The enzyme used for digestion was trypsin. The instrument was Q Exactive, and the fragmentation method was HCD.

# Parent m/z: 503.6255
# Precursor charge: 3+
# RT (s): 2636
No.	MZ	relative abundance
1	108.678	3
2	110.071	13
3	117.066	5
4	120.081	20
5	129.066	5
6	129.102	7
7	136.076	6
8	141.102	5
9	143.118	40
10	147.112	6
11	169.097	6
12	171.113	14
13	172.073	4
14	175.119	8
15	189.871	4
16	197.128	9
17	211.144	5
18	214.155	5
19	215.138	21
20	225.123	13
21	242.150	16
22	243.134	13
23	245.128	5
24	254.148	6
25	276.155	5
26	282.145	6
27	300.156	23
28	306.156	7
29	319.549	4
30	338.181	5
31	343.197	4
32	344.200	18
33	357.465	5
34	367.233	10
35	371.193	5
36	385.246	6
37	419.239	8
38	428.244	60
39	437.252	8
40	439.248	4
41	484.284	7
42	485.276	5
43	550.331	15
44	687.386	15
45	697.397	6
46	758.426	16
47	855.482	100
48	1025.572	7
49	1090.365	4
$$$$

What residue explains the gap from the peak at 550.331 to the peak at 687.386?
Gap of 137.055 observed, consistent with residue mass 137.059 for histidine (H).

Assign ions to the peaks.
175.119	y1+
338.181	y2+
437.252	y3+
550.331	y4+
687.386	y5+
344.200	y5++
758.426	y6+
855.482	y7+
428.244	y7++
1025.572	y9+
129.066	b2+
242.150	b3+
371.193	b4+
484.284	b5+
419.239	y3-H2O+
214.155	a3+
343.197	a4+
141.102	internal PA-CO
143.118	internal GL-CO
169.097	internal PA
171.113	internal GL
211.144	internal IP
215.138	internal LE-CO
225.123	internal LE-H2O
243.134	internal LE
282.145	internal GLE-H2O
300.156	internal GLE
306.156	internal PAH
110.071	imm. H
136.076	imm. Y

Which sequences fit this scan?
- AGLELGIPAHLVYR (confidence 99%)

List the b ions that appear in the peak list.
b2, b3, b4 and b5.

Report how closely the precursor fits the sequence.
The mass error is +2.4 ppm, as the calculated m/z is 503.6243.

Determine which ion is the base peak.
At m/z 855.482: y7+, corresponding to the last 7 residues (PAHLVYR), charge 1+.

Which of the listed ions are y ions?
y1, y2, y3, y4, y5, y6, y7 and y9.